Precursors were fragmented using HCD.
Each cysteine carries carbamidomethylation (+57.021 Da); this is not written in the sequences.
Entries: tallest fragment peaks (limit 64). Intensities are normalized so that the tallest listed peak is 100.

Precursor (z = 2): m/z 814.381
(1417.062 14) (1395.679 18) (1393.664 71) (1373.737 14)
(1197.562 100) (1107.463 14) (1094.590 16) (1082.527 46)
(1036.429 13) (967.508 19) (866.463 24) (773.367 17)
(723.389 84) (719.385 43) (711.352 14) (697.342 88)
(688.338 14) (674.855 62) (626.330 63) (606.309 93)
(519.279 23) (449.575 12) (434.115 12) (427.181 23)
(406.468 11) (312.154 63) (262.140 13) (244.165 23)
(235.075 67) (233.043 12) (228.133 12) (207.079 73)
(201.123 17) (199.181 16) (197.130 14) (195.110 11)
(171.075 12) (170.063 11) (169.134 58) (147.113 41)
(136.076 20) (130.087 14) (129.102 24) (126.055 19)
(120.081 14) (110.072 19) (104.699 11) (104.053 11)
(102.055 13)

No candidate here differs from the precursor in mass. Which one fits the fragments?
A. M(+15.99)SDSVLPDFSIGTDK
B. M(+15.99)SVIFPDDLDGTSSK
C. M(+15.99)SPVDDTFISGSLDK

Answer: C

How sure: very strong, 99%
Explained peaks: 147.11 -> y1+; 262.14 -> y2+; 519.28 -> y5+; 606.31 -> y6+; 719.39 -> y7+; 866.46 -> y8+; 967.51 -> y9+; 1082.53 -> y10+; 1197.56 -> y11+; 1393.66 -> y13+; 697.34 -> y13++; 235.08 -> b2+; 129.10 -> y1-H2O+; 130.09 -> y1-NH3+; 688.34 -> y13-H2O++; 171.08 -> b2-CH4SO+; 207.08 -> a2+; 169.13 -> internal PV-CO; 197.13 -> internal PV; 201.12 -> internal IS; 312.15 -> internal PVD; 427.18 -> internal PVDD; 104.05 -> imm(M); 120.08 -> imm(F)